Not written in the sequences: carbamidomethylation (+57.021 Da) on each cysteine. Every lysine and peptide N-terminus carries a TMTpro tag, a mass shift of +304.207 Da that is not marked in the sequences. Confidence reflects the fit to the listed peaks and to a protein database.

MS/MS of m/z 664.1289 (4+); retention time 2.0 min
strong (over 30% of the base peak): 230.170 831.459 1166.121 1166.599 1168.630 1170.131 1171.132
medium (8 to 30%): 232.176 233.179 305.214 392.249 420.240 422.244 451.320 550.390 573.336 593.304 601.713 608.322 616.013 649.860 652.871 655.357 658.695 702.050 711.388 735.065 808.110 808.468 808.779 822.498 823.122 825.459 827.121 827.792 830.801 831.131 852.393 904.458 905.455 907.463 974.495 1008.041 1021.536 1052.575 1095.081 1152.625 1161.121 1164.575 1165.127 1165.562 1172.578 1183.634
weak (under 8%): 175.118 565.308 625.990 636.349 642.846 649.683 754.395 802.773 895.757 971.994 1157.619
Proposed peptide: SSEEDKKEEEVK (very likely)
Modifications: only the fixed ones
Precursor error: -3.7 ppm
Bonds covered: 7 of 11
From protein: General vesicular transport factor p115 (USO1, O60763)
Position in protein: 631-642
Organism: Homo sapiens
Observed mass: 2652.486 Da
Residues whose order the peaks leave open: S2-E3, E4-D5, K7-E8
Fragment ions:
305.214	intact tag
392.249	b1+
451.320	y1+
550.390	y2+
608.322	b3+
616.013	b8+++
642.846	b6++
702.050	b10+++
735.065	b11+++
808.468	y4+
852.393	b5+
1052.575	b10++

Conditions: Sample species: Homo sapiens. Urea lysis, LysC/trypsin digestion, HLB desalting, TMT labelling with a pooled internal standard per batch, high-pH reversed-phase offline fractionation, nano C18 180-min gradient, data-dependent HCD MS/MS on Orbitrap Astral. Proteolytic enzyme: trypsin. Acquisition: HCD on Orbitrap Astral.